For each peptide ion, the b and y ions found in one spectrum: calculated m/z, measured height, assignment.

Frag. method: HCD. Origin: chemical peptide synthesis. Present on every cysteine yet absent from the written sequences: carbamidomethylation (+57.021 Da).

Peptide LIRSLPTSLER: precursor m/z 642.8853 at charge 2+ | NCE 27
1) 175.119 [100] <y1>
2) 227.175 [10] <b2>
3) 383.277 [39] <b3>
4) 470.309 [8] <b4>
5) 504.278 [4] <y4>
6) 529.801 [20] <y9++>
7) 555.830 [5] <b10++>
8) 583.393 [23] <b5>
9) 586.343 [12] <y10++>
10) 702.378 [63] <y6>
11) 781.493 [7] <b7>
12) 815.462 [16] <y7>
13) 868.525 [15] <b8>
14) 902.494 [63] <y8>
15) 981.609 [24] <b9>
16) 1110.652 [77] <b10>

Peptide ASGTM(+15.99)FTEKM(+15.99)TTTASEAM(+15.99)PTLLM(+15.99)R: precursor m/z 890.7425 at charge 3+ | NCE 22
1) 175.119 [5] <y1>
2) 322.154 [5] <y2>
3) 373.715 [8] <y6++>
4) 435.238 [11] <y3>
5) 447.233 [9] <y7++>
6) 464.181 [3] <b5>
7) 482.751 [5] <y8++>
8) 548.323 [7] <y4>
9) 590.789 [5] <y10++>
10) 611.249 [3] <b6>
11) 626.307 [3] <y11++>
12) 649.370 [5] <y5>
13) 676.831 [3] <y12++>
14) 710.310 [5] <b13++>
15) 712.297 [4] <b7>
16) 745.829 [9] <b14++>
17) 746.423 [100] <y6>
18) 789.345 [7] <b15++>
19) 853.866 [15] <b16++>
20) 889.385 [20] <b17++>
21) 893.458 [31] <y7>
22) 962.902 [20] <b18++>
23) 964.495 [27] <y8>
24) 1093.538 [11] <y9>
25) 1180.570 [21] <y10>
26) 1251.607 [6] <y11>
27) 1318.565 [4] <b12>
28) 1352.655 [3] <y12>
29) 1419.613 [3] <b13>
30) 1490.650 [4] <b14>

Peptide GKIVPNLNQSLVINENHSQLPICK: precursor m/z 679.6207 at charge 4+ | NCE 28
1) 147.113 [7] <y1>
2) 186.124 [17] <b2>
3) 299.208 [10] <b3>
4) 307.143 [19] <y2>
5) 361.732 [4] <b7++>
6) 398.276 [76] <b4>
7) 418.753 [6] <b8++>
8) 423.231 [2] <y7++>
9) 482.782 [8] <b9++>
10) 517.280 [62] <y4>
11) 526.298 [13] <b10++>
12) 548.782 [6] <y9++>
13) 582.840 [8] <b11++>
14) 609.372 [12] <b6>
15) 613.303 [6] <y10++>
16) 627.328 [3] <y16+++>
17) 630.364 [4] <y5>
18) 632.375 [7] <b12++>
19) 665.342 [6] <y17+++>
20) 670.325 [45] <y11++>
21) 722.456 [10] <b7>
22) 726.867 [93] <y12++>
23) 773.402 [54] <y20+++>
24) 776.401 [100] <y13++>
25) 832.943 [38] <y14++>
26) 836.499 [6] <b8>
27) 845.455 [10] <y7>
28) 876.459 [48] <y15++>
29) 940.488 [11] <y16++>
30) 982.514 [4] <y8>
31) 997.510 [7] <y17++>
32) 1051.589 [7] <b10>
33) 1148.624 [6] <b21++>
34) 1164.674 [5] <b11>

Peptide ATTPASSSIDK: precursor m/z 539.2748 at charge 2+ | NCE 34
1) 147.113 [6] <y1>
2) 173.092 [8] <b2>
3) 262.140 [9] <y2>
4) 375.224 [2] <y3>
5) 402.709 [90] <y8++>
6) 442.230 [1] <b5>
7) 453.232 [16] <y9++>
8) 462.256 [5] <y4>
9) 549.288 [8] <y5>
10) 636.320 [36] <y6>
11) 707.357 [38] <y7>
12) 804.410 [100] <y8>
13) 905.457 [15] <y9>
14) 1006.505 [1] <y10>